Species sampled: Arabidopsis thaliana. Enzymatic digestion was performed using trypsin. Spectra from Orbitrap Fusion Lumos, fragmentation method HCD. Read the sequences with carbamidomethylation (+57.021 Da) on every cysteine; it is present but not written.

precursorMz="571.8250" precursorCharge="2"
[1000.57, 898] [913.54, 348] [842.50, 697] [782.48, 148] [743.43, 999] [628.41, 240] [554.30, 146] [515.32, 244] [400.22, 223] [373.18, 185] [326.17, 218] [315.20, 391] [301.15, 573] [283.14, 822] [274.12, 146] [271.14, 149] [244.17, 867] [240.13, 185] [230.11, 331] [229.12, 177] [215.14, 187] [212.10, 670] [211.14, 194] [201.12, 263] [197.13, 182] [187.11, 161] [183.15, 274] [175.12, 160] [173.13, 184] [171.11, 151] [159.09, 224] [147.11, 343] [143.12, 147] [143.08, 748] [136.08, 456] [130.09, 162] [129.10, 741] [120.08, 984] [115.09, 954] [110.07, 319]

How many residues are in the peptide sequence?
The peptide has 11 residues.

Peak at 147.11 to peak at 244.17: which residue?
Peak-to-peak difference 97.06; matches proline (P), residue mass 97.05.

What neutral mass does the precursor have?
1141.635 Da, which is the difference m/z − 1.00728 multiplied by 2.

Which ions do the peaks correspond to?
  147.11 y1+
  244.17 y2+
  315.20 y3+
  515.32 y5+
  628.41 y6+
  743.43 y7+
  842.50 y8+
  913.54 y9+
  1000.57 y10+
  143.08 b1+
  230.11 b2+
  301.15 b3+
  400.22 b4+
  129.10 y1-H2O+
  130.09 y1-NH3+
  212.10 b2-H2O+
  283.14 b3-H2O+
  115.09 a1+
  143.12 internal AV-CO
  171.11 internal AV
  173.13 internal LS-CO
  201.12 internal LS
  229.12 internal DL

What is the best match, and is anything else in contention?
1. [Carbamyl]-VSAVDLSLAPK (confidence 90%)

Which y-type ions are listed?
y1, y2, y3, y5, y6, y7, y8, y9 and y10.

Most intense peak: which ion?
m/z: 743.43 | Ion: y7+ | Description: the last 7 residues (DLSLAPK), charge 1+

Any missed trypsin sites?
No.